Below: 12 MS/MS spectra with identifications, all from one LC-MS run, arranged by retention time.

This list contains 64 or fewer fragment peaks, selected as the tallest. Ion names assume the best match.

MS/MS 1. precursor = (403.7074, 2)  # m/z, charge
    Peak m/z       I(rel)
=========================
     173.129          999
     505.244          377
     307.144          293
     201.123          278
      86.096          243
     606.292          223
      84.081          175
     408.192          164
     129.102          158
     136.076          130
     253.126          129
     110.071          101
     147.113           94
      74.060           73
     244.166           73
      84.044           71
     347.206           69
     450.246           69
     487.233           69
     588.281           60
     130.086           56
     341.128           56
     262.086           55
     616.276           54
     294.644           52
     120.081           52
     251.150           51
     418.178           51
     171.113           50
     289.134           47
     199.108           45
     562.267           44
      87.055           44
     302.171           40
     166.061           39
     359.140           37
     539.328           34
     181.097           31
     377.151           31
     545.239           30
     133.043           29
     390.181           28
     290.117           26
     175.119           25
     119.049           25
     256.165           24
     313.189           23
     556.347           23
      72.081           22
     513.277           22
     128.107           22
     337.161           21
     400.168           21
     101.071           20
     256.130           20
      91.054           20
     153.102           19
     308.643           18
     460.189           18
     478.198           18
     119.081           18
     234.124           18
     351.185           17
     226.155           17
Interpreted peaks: 147.113 is y1, 307.144 is y2, 408.192 is y3, 505.244 is y4, 253.126 is y4^2, 606.292 is y5, 201.123 is b2, 302.171 is b3, 129.102 is y1-18, 130.086 is y1-17, 289.134 is y2-18, 290.117 is y2-17, 390.181 is y3-18, 487.233 is y4-18, 588.281 is y5-18, 294.644 is y5-18^2, 351.185 is y6-18^2, 173.129 is a2, 171.113 is int(TP-28), 181.097 is int(TP-18), 199.108 is int(TP), 262.086 is int(TC(cam)), 341.128 is int(PTC(cam)-18), 359.140 is int(PTC(cam)), 460.189 is int(TPTC(cam)), 74.060 is T immonium, 84.081 is K-17 immonium, 86.096 is L/I immonium, 133.043 is C(cam) immonium
Top hit: SLTPTC(cam)K 0.99
Mods: carbamidomethylation on C6
Calculated monoisotopic mass: 805.4004 Da
Intensity explained: 75%
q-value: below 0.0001
Order not fixed by the main ion series: S1-L2

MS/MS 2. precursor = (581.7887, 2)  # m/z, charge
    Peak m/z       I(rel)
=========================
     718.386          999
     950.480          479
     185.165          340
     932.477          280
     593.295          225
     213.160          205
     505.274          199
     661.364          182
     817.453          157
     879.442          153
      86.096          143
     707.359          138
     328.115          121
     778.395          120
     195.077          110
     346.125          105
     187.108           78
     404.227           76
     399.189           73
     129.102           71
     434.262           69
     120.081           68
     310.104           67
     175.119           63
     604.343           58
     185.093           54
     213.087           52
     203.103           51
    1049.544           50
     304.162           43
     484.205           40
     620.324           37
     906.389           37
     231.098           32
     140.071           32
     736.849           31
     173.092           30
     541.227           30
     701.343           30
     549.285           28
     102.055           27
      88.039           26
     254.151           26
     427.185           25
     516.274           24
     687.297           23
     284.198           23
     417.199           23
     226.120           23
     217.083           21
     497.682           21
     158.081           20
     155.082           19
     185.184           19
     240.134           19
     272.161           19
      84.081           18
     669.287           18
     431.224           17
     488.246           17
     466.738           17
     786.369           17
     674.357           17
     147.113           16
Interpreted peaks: 175.119 is y1, 404.227 is y4, 505.274 is y5, 604.343 is y6, 661.364 is y7, 718.386 is y8, 817.453 is y9, 932.477 is y10, 231.098 is b2, 346.125 is b3, 488.246 is y5-17, 213.087 is b2-18, 328.115 is b3-18, 427.185 is b4-18, 484.205 is b5-18, 541.227 is b6-18, 102.055 is a1, 203.103 is a2, 155.082 is int(AT-18), 173.092 is int(AT), 217.083 is int(TD), 88.039 is D immonium
Top hit: ETDVGGVTGATR 0.99
Mods: none
Calculated monoisotopic mass: 1161.5626 Da
Intensity explained: 46%
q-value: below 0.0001
Order not fixed by the main ion series: E1-T2, G9-T11
Probable second peptide in the scan: IVATASADSTVK, 2+, precursor 581.82. Ions: 147.113 is y1, 213.160 is b2, 284.198 is b3, 434.262 is y4, 549.285 is y5, 620.324 is y6, 707.359 is y7, 778.395 is y8, 879.442 is y9, 950.480 is y10, 1049.544 is y11

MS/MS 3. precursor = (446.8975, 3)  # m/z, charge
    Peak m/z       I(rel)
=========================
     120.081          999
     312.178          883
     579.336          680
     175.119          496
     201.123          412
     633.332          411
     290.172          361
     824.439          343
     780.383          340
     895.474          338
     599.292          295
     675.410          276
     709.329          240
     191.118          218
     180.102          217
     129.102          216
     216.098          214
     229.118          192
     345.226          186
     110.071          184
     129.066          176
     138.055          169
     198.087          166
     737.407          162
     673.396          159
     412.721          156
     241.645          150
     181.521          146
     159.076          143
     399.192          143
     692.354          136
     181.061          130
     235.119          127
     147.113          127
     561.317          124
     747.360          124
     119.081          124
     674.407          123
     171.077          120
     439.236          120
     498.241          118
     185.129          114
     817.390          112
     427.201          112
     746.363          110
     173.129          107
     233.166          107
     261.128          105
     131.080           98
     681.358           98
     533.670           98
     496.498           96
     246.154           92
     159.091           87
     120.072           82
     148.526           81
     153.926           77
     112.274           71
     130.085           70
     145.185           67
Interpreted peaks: 175.119 is y1, 246.154 is y2, 345.226 is y3, 241.645 is y4^2, 579.336 is y5, 290.172 is y5^2, 737.407 is y7, 824.439 is y8, 412.721 is y8^2, 895.474 is y9, 216.098 is b2, 439.236 is y9-18^2, 198.087 is b2-18, 110.071 is H immonium
Top hit: TNDLASGTPHVAR 0.99
Mods: none
Calculated monoisotopic mass: 1337.6688 Da
Intensity explained: 30%
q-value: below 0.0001
Order not fixed by the main ion series: T1-N2, D3-L4, G7-T8
Probable second peptide in the scan: IM(ox)TC(cam)AFTADHR, 3+, precursor 446.87. Ions: 261.128 is b2, 312.178 is y2, 498.241 is y4, 599.292 is y5, 746.363 is y6, 817.390 is y7

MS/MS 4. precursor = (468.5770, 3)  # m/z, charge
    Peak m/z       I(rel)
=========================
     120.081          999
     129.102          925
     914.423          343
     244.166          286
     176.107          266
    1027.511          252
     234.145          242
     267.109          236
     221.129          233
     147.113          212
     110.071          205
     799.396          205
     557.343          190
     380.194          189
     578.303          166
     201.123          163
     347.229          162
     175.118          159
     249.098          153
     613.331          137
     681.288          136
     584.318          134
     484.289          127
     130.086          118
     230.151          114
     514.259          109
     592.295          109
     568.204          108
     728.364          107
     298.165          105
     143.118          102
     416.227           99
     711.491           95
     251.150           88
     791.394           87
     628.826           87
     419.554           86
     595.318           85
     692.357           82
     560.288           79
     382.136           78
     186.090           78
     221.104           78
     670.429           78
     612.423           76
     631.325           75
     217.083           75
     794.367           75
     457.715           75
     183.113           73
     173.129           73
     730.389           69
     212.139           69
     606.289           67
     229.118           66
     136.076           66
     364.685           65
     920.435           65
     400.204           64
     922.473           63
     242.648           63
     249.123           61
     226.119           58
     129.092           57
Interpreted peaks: 147.113 is y1, 234.145 is y2, 347.229 is y3, 484.289 is y4, 242.648 is y4^2, 613.331 is y5, 728.364 is y6, 364.685 is y6^2, 799.396 is y7, 400.204 is y7^2, 914.423 is y8, 457.715 is y8^2, 1027.511 is y9, 514.259 is y9^2, 578.303 is y10^2, 628.826 is y11^2, 419.554 is y11^3, 249.123 is b2, 791.394 is b7, 920.435 is b8, 129.102 is y1-18, 130.086 is y1-17, 595.318 is y5-18, 298.165 is y5-18^2, 221.129 is a2, 173.129 is int(LS-28), 183.113 is int(LS-18), 201.123 is int(LS), 212.139 is int(TK-18), 229.118 is int(LD), 230.151 is int(TK), 249.098 is int(EH-18), 251.150 is int(HL), 267.109 is int(EH), 380.194 is int(EHL), 382.136 is int(DEH), 110.071 is H immonium, 120.081 is F immonium
Top hit: FTKLDADEHLSK 0.99
Mods: none
Calculated monoisotopic mass: 1402.7092 Da
Intensity explained: 71%
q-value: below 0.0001
Order not fixed by the main ion series: none

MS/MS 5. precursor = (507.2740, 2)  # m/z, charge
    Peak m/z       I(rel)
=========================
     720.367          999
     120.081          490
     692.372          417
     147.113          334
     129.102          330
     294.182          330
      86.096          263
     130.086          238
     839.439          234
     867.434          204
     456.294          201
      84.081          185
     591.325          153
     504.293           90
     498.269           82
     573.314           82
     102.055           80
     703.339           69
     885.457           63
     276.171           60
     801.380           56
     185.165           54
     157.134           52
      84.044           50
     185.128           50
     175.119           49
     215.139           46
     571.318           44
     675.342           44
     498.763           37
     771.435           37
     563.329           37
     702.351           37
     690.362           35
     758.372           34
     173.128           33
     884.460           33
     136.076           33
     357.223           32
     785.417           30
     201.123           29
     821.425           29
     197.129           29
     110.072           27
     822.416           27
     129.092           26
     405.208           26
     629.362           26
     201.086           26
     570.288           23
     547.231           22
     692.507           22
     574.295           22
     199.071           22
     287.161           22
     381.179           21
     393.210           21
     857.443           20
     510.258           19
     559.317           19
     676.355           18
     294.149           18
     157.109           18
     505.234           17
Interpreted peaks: 147.113 is y1, 294.182 is y2, 510.258 is y4, 758.372 is y6, 857.443 is y7, 357.223 is b3, 504.293 is b4, 591.325 is b5, 720.367 is b6, 867.434 is b7, 129.102 is y1-18, 130.086 is y1-17, 276.171 is y2-18, 573.314 is b5-18, 574.295 is b5-17, 287.161 is b5-18^2, 702.351 is b6-18, 703.339 is b6-17, 563.329 is a5, 692.372 is a6, 839.439 is a7, 498.269 is precursor-18^2, 498.763 is precursor-17^2, 173.128 is int(VT-28), 201.123 is int(VT), 84.044 is E-18 immonium, 84.081 is K-17 immonium, 102.055 is E immonium, 120.081 is F immonium
Top hit: RVTFSEFK 0.99
Mods: none
Calculated monoisotopic mass: 1012.5342 Da
Intensity explained: 76%
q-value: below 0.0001
Order not fixed by the main ion series: none

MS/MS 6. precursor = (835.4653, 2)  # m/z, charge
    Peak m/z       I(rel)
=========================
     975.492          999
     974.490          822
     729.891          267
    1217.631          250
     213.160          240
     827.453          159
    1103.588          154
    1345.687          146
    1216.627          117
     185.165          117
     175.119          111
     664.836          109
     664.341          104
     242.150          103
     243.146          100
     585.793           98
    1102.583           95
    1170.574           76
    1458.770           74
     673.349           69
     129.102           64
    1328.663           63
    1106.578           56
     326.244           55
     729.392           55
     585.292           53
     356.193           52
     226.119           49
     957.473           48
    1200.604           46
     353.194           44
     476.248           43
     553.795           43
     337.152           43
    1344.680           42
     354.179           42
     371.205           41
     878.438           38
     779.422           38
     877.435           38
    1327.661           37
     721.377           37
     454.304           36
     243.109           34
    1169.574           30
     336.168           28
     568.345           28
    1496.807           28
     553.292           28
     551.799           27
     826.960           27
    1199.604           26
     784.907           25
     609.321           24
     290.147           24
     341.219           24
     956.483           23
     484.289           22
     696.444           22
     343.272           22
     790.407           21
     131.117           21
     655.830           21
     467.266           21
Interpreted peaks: 175.119 is y1, 290.147 is y2, 476.248 is y4, 790.407 is y7, 877.435 is y8, 974.490 is y9, 1102.583 is y10, 551.799 is y10^2, 1216.627 is y11, 1344.680 is y12, 729.392 is y13^2, 213.160 is b2, 326.244 is b3, 454.304 is b4, 568.345 is b5, 696.444 is b6, 371.205 is y3-18, 956.483 is y9-18, 957.473 is y9-17, 1199.604 is y11-17, 1327.661 is y12-17, 664.341 is y12-17^2, 185.165 is a2, 826.960 is precursor-17^2, 341.219 is int(VIQ), 356.193 is int(IQN), 484.289 is int(IQNK), 878.438 is y8 M+1, 975.492 is y9 M+1
Top hit: LVIQNKPSTNVSVDR 0.99
Mods: none
Calculated monoisotopic mass: 1668.9159 Da
Intensity explained: 58%
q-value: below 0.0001
Order not fixed by the main ion series: L1-V2, T9-V11, S12-V13

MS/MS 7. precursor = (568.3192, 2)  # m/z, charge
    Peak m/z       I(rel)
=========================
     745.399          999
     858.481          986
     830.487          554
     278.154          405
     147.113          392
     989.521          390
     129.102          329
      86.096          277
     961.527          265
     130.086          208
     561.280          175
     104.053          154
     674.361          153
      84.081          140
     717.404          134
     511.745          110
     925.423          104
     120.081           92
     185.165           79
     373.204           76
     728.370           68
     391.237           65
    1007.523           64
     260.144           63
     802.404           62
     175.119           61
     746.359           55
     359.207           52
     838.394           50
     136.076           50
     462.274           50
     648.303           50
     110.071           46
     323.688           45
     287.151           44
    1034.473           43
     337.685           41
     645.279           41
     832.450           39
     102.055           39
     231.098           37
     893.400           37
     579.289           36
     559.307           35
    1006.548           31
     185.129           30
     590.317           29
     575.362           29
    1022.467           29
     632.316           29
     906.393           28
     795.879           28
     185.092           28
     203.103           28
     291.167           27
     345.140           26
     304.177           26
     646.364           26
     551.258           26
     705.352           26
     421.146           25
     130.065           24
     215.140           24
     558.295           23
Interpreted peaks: 147.113 is y1, 278.154 is y2, 391.237 is y3, 462.274 is y4, 575.362 is y5, 304.177 is b2, 561.280 is b4, 674.361 is b5, 337.685 is b5^2, 745.399 is b6, 373.204 is b6^2, 858.481 is b7, 989.521 is b8, 129.102 is y1-18, 130.086 is y1-17, 260.144 is y2-18, 287.151 is b2-17, 728.370 is b6-17, 646.364 is a5, 717.404 is a6, 830.487 is a7, 961.527 is a8, 185.129 is int(IA), 84.081 is K-17 immonium, 86.096 is L/I immonium, 102.055 is E immonium, 104.053 is M immonium, 120.081 is F immonium
Top hit: FRQEIAIMK 0.99
Mods: none
Calculated monoisotopic mass: 1134.6219 Da
Intensity explained: 80%
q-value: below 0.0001
Order not fixed by the main ion series: F1-R2, Q3-E4

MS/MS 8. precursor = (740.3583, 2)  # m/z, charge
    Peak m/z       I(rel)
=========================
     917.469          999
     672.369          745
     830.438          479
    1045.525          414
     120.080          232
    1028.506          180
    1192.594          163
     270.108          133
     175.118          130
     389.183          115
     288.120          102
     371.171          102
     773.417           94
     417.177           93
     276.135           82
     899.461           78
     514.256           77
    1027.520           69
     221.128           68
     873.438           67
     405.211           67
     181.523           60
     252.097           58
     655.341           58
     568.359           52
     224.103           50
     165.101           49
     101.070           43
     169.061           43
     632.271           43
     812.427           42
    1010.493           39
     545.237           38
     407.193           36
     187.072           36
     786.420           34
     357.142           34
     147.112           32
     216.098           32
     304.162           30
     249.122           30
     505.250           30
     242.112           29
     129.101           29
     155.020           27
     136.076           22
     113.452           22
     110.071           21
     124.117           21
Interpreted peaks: 175.118 is y1, 304.162 is y2, 405.211 is y3, 672.369 is y6, 773.417 is y7, 830.438 is y8, 917.469 is y9, 1045.525 is y10, 1192.594 is y11, 187.072 is b2, 288.120 is b3, 655.341 is y6-17, 812.427 is y8-18, 899.461 is y9-18, 1027.520 is y10-18, 1028.506 is y10-17, 169.061 is b2-18, 270.108 is b3-18, 417.177 is b4-18, 545.237 is b5-18, 632.271 is b6-18, 216.098 is int(QS), 221.128 is int(TF-28), 249.122 is int(TF), 276.135 is int(FQ), 101.070 is Q immonium, 120.080 is F immonium
Top hit: EGTFQSGTPGLTER 0.99
Mods: none
Calculated monoisotopic mass: 1478.7001 Da
Intensity explained: 82%
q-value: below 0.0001
Order not fixed by the main ion series: E1-G2, P9-L11

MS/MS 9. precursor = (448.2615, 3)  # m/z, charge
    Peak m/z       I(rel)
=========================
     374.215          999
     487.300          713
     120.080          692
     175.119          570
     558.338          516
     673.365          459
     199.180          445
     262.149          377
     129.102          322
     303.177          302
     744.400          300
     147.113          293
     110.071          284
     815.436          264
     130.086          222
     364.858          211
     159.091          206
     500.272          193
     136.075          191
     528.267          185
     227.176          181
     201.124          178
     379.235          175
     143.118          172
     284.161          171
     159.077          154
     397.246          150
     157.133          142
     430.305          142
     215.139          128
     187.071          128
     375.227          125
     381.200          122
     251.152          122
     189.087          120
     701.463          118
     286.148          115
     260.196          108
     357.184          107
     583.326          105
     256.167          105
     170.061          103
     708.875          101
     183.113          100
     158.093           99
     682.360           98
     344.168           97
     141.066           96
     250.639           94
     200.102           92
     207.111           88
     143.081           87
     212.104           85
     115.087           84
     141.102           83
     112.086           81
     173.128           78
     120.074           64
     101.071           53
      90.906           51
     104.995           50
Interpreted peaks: 175.119 is y1, 303.177 is y2, 374.215 is y3, 487.300 is y4, 558.338 is y5, 673.365 is y6, 744.400 is y7, 815.436 is y8, 227.176 is b2, 158.093 is y1-17, 286.148 is y2-17, 357.184 is y3-17, 397.246 is b4-18, 199.180 is a2, 115.087 is int(AA-28), 143.081 is int(AA), 159.077 is int(AD-28), 173.128 is int(LS-28), 183.113 is int(LS-18), 187.071 is int(AD), 189.087 is int(ST), 200.102 is int(AQ), 201.124 is int(LS), 215.139 is int(TI), 256.167 is int(IAA), 101.071 is Q immonium, 112.086 is R-17 immonium
Top hit: LLSTIAADALAQR 0.99
Mods: none
Calculated monoisotopic mass: 1341.7616 Da
Intensity explained: 54%
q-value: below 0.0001
Order not fixed by the main ion series: S3-I5

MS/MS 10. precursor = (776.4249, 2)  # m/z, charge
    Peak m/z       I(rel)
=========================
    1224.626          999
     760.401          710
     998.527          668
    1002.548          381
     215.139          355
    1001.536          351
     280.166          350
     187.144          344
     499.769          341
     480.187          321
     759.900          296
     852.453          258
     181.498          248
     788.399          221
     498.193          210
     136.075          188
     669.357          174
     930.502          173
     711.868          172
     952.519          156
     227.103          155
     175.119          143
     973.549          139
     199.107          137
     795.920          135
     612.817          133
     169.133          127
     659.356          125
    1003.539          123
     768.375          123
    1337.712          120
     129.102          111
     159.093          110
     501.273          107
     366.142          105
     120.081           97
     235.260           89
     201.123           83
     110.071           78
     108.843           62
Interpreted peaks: 175.119 is y1, 659.356 is y6, 788.399 is y7, 998.527 is y9, 499.769 is y9^2, 1224.626 is y11, 612.817 is y11^2, 1337.712 is y12, 669.357 is y12^2, 215.139 is b2, 1003.539 is b9-18, 187.144 is a2, 199.107 is int(PE-28), 227.103 is int(PE)
Top hit: TIIPEPLEQAAVDR 0.90
Mods: none
Calculated monoisotopic mass: 1550.8304 Da
Intensity explained: 44%
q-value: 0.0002
Order not fixed by the main ion series: T1-I2, P4-E5, P6-L7, Q9-D13

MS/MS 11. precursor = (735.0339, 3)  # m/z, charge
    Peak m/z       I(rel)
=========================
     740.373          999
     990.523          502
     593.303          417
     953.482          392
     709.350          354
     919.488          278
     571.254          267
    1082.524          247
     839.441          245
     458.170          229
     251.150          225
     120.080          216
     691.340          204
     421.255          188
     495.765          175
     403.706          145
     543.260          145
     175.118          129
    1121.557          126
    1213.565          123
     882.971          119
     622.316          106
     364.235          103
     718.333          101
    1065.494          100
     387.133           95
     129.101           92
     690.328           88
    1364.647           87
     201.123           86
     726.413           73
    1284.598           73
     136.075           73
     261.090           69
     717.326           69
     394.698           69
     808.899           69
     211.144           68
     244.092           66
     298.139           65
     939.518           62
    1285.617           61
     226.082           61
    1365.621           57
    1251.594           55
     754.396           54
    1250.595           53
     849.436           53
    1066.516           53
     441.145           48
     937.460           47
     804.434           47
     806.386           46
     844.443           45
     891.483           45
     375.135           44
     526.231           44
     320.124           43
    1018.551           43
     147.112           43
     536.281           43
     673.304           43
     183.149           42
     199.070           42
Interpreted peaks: 175.118 is y1, 421.255 is y3, 536.281 is y4, 593.303 is y5, 740.373 is y6, 839.441 is y7, 953.482 is y8, 1082.524 is y9, 1213.565 is y10, 1284.598 is y11, 251.150 is b2, 364.235 is b3, 622.316 is b5, 709.350 is b6, 403.706 is b7^2, 919.488 is b8, 990.523 is b9, 495.765 is b9^2, 1121.557 is b10, 1250.595 is b11, 1364.647 is b12, 1065.494 is y9-17, 691.340 is b6-18, 394.698 is b7-18^2, 183.149 is int(PL-28), 211.144 is int(PL), 226.082 is int(EN-18), 244.092 is int(EN), 261.090 is int(ME), 320.124 is int(FGD), 375.135 is int(MEN), 120.080 is F immonium, 1251.594 is b11 M+1
Top hit: LHIEESPLAMENVFGDFVR 0.99
Mods: none
Calculated monoisotopic mass: 2202.0779 Da
Intensity explained: 72%
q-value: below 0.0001
Order not fixed by the main ion series: L1-H2, F17-V18

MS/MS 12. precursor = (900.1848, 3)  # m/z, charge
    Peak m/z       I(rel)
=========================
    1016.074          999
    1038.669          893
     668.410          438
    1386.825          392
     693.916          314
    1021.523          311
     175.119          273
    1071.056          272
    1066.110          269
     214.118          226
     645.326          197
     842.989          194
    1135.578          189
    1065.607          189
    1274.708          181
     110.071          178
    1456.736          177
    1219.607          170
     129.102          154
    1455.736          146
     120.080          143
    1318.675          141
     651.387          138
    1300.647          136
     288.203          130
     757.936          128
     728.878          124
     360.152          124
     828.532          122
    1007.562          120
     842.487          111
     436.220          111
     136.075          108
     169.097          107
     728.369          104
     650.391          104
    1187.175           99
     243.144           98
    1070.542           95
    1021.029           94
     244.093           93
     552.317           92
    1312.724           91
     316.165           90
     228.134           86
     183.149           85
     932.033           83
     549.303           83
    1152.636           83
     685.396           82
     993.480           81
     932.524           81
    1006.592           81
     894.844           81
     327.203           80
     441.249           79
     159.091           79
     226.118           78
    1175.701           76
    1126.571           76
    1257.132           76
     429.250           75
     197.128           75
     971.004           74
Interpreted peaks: 175.119 is y1, 288.203 is y2, 828.532 is y8, 1038.669 is y10, 1386.825 is y13, 693.916 is y13^2, 932.033 is y17^2, 1016.074 is y19^2, 1065.607 is y20^2, 214.118 is b2, 327.203 is b3, 441.249 is b4, 668.410 is b6, 1312.724 is b12, 685.396 is y13-17^2, 1007.562 is y19-17^2, 552.317 is b5-17, 651.387 is b6-17, 169.097 is int(PA), 197.128 is int(VP), 228.134 is int(NL), 243.144 is int(NK), 316.165 is int(PAF), 429.250 is int(PAFL), 645.326 is int(PAFLTD), 110.071 is H immonium, 120.080 is F immonium, 1066.110 is y20^2 M+1
Top hit: VNLNKVPAFLTDPNHPIGSLLLGLR 0.90
Mods: none
Calculated monoisotopic mass: 2697.5330 Da
Intensity explained: 58%
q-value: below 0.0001
Order not fixed by the main ion series: V1-N2, P7-A8, F9-D12, P13-H15, P16-I17, G18-G23

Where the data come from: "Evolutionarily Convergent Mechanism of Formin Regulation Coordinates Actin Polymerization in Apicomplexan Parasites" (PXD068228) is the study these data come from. The sample comes from Toxoplasma gondii ME49. Conditions of this sample: strain: ME49; extract: in-gel tryptic digest. Protein cleavage by trypsin. Instrument | Orbitrap Eclipse.